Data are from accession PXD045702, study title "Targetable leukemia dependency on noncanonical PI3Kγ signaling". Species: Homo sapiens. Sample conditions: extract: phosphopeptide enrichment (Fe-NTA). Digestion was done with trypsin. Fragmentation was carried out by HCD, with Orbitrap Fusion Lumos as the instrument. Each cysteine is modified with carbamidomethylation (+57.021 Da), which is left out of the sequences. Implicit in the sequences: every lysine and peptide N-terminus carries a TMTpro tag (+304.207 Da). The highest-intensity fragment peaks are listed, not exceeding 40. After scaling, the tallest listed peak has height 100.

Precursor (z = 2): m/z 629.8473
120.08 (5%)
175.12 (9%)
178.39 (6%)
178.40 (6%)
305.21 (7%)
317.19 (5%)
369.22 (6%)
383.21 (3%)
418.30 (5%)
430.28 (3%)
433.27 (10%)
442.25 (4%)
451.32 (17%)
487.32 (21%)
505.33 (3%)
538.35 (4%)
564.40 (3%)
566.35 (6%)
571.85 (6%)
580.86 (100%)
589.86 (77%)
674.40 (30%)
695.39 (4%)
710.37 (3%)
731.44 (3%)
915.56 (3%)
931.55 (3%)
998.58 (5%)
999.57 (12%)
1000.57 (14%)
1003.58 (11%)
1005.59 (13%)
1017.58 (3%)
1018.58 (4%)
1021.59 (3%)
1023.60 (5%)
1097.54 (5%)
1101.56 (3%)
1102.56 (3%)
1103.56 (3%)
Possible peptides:
1. LS(ph)PFLAAR - 99%
Modified residues: phosphorylation on S2 | Precursor error: -0.5 ppm | Explained intensity: 44% | Bond coverage: 5 of 7 | Species: Homo sapiens | Stretches of unproven order: P3-F4
Fragment ions:
precursor-98(2+)	580.86
y6	674.40
b2-98	487.32
y1	175.12
cleaved tag	305.21
imm(F)	120.08
y3	317.19
b1	418.30
b6-98	915.56
b4-98	731.44
y4	430.28